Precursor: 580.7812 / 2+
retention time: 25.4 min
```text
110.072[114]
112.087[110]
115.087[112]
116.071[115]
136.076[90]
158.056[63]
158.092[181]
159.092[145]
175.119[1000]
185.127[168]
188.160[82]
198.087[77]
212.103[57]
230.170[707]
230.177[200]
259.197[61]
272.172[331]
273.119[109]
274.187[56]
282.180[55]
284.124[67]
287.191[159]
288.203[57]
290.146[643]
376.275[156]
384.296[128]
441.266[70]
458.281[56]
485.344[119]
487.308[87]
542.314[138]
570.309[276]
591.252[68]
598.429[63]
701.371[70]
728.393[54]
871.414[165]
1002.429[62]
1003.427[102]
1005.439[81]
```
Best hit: (+229.16)-GPGEWDDR
Probability: 98%
Modified residues: a TMT 6/10/11-plex tag on the N-terminus
Mass error: +1.5 ppm
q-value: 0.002
Organism: Homo sapiens
Measured neutral mass: 1159.548 Da
Specificity: one end was not made by the enzyme
Order taken from the database: P2-G3, W5-D6
Fragment ions:
- immonium R-17, 112.087
- y1-17, 158.092
- immonium W, 159.092
- y1, 175.119
- cleaved tag, 230.170
- a1, 259.197
- y2-17, 273.119
- int(PGE), 284.124
- b1, 287.191
- y2, 290.146
- b3, 441.266
- a4, 542.314
- b4, 570.309
- y4, 591.252
- b6, 871.414

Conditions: The sample analysed here came from Homo sapiens. Methanol/chloroform precipitation, urea lysis, LysC/trypsin digestion, C18 SepPak desalting, TMT labelling, pooling, high-pH reversed-phase fractionation (8 fractions); Q Exactive HF. Sample details: run type: fraction series; material: cells; fraction: 1. Digested with trypsin. Data were collected with HCD fragmentation on Q Exactive HF.